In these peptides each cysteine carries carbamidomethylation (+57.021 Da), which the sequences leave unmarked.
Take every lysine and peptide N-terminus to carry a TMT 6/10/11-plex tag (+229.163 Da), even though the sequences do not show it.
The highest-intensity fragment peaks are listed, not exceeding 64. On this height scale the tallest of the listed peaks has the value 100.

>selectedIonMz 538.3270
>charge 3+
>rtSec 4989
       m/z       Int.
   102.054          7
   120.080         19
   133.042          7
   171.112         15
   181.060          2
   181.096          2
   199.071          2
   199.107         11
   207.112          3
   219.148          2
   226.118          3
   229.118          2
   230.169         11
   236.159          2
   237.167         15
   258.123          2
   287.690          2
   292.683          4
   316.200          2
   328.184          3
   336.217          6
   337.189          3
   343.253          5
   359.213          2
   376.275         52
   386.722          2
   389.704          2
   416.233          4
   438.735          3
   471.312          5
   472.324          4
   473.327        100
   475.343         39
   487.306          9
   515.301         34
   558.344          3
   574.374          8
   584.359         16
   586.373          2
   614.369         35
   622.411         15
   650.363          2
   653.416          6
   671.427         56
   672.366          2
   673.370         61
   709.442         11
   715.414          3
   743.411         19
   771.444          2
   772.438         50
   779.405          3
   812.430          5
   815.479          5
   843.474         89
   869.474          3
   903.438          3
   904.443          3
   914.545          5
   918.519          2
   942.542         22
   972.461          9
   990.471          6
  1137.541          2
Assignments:
ion	m/z
internal VA	171.11
internal PT-H2O	181.10
internal PT	199.11
whole tag	230.17
y2^2	237.17
y3^2	287.69
y4^2	336.22
b1	343.25
y1	376.28
b2	471.31
y2	473.33
b3	558.34
y3	574.37
y4-H2O	653.42
y4	671.43
b4	673.37
b5	772.44
a6	815.48
b6	843.47
a7	914.55
b7	942.54
Best hit: LQSDVAVPTPK (confident)
Theoretical neutral mass: 1611.9602 Da
Share of listed intensity explained: 63%
Bond coverage: 10 of 10
Organism: Felis catus
Measured neutral mass: 1611.959 Da
Residues whose order the peaks leave open: none

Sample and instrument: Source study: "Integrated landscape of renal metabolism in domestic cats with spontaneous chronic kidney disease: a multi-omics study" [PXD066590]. Species of origin: Felis catus. Sample details: material: kidney cortex. The protein sample was treated with trypsin for digestion. Note that the instrument was Orbitrap Fusion Lumos.